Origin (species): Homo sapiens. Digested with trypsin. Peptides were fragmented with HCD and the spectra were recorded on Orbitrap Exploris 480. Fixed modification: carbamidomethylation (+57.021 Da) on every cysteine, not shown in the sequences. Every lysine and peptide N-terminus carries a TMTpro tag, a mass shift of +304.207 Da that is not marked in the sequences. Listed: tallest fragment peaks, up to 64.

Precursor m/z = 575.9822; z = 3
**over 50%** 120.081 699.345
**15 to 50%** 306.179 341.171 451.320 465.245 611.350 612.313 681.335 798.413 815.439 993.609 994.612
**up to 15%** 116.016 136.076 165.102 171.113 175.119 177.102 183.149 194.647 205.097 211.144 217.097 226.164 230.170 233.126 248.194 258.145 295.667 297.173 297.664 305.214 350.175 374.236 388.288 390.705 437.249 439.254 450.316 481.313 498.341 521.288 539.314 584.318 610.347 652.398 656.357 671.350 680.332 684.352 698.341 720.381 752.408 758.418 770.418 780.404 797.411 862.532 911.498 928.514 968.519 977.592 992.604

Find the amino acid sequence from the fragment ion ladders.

The uncharged mass of the precursor at m/z 575.9822 (3+) is 1724.925 Da.

y ladder from the C-terminus, baseline water + proton = 19.018:
y1 451.320: +432.302 = K(+304.21)
y2 611.350: +160.030 = C(+57.02)
y3 758.418: +147.068 = F
y4 815.439: +57.021 = G
Mass difference, last y ion to MH+: 910.49 = a gap, not read here

b fragments, read from the N-terminus, starting with one proton (1.007):
b1 465.245: +464.238 = C(+57.02) with the terminal +304.21
b2 612.313: +147.068 = F
b3 699.345: +87.032 = S
b4 798.413: +99.068 = V
b5 911.498: +113.085 = L/I
b6 968.519: +57.021 = G
Step from the final b ion to the whole peptide (MH+ - H2O): 739.40 = a gap, not read here

For the matched peptide, CFSVLGFCK, the calculated mass is 1724.924 Da. The masses do not tell L from I, so that choice is not read from the ladders.

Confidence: confident
Peak assignments: {"120.081": "imm. F", "699.345": "b3", "611.350": "y2", "451.320": "y1", "465.245": "b1", "681.335": "b3-H2O", "798.413": "b4", "612.313": "b2", "815.439": "y4", "306.179": "y2²⁺", "177.102": "internal-GF-CO", "770.418": "a4", "305.214": "tag ion", "780.404": "b4-H2O", "671.350": "a3", "968.519": "b6", "911.498": "b5", "584.318": "a2", "758.418": "y3", "437.249": "a1", "297.664": "y2-NH3²⁺", "205.097": "internal-GF", "226.164": "y1²⁺", "171.113": "internal-LG"}